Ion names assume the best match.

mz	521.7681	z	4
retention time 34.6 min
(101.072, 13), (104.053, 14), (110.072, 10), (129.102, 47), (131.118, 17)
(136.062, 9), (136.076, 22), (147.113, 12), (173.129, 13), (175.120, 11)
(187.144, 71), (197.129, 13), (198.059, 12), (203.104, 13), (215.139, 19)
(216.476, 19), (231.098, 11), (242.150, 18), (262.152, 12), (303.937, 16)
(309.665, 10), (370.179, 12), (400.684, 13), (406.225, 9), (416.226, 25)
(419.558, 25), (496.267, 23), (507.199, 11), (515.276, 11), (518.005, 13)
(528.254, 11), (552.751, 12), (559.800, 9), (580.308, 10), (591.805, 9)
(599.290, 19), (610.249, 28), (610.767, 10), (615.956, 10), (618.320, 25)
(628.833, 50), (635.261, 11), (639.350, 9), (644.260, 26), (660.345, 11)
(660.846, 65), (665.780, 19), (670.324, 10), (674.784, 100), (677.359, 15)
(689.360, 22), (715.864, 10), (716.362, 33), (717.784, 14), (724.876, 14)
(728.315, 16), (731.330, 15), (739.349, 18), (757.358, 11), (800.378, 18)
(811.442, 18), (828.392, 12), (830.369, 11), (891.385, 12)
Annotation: 175.120 [y(1)] | 618.320 [y(6)] | 309.665 [y(6)++] | 689.360 [y(7)] | 580.308 [y(12)++] | 628.833 [y(13)++] | 419.558 [y(13)+++] | 528.254 [b(5)] | 599.290 [b(6)] | 670.324 [b(7)] | 757.358 [b(8)] | 828.392 [b(9)] | 739.349 [b(8)-H2O] | 370.179 [b(8)-H2O++]
Rank 1: DRNAAAASAPGADKVAPGTSTR
Match probability: 0.90
Formula: C84H142N30O32
Precursor error: +1.3 ppm
Matched intensity: 20%
Backbone bonds with an ion: 9 of 21
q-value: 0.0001

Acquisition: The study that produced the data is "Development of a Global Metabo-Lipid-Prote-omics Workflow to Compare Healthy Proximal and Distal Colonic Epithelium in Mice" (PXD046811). Sample organism: Mus musculus. Recorded for this sample: genotype: wild type; health: healthy. The digest was prepared with trypsin. Recorded with HCD fragmentation (instrument: Q Exactive HF-X).